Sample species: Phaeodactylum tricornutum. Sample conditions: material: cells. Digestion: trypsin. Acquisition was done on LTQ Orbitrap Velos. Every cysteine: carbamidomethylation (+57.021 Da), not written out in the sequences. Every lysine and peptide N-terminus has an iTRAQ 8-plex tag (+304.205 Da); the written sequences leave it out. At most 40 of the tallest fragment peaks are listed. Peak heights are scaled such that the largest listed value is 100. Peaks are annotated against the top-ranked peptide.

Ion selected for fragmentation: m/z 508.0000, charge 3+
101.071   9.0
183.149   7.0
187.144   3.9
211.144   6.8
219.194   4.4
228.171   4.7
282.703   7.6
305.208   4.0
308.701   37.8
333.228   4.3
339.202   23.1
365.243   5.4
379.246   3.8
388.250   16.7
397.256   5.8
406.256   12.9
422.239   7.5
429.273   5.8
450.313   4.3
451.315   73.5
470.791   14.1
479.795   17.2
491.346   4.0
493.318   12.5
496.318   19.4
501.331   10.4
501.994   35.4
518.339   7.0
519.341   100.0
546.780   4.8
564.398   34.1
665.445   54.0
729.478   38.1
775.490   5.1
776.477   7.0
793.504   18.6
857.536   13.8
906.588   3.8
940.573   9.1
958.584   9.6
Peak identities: 519.341 is b2 | 451.315 is y1 | 665.445 is y3 | 729.478 is b4 | 501.994 is parent-H2O 3+ | 564.398 is y2 | 339.202 is internal PLQ | 793.504 is y4 | 388.250 is y4-H2O 2+ | 857.536 is b5 | 406.256 is b1 | 493.318 is y6-H2O 2+ | 501.331 is b2-H2O | 958.584 is b6 | 940.573 is b6-H2O | 101.071 is immonium Q | 282.703 is y2 2+ | 183.149 is internal IP-CO | 776.477 is y4-NH3 | 211.144 is internal IP | 397.256 is y4 2+ | 775.490 is y4-H2O | 333.228 is y3 2+ | 491.346 is a2 | 906.588 is y5
First choice: TIPLQTLK (firm, 99%)
Elemental formula: C56[13C]14H124N16[15N]2O18
Precursor error: +2.0 ppm
Bond coverage: 7 of 7
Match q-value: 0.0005
Source protein: Ubiquitin extension protein 3 (UBI3, B7FY02)
Residues: 97-104
Taxon: Phaeodactylum tricornutum
Order not shown by the fragments: none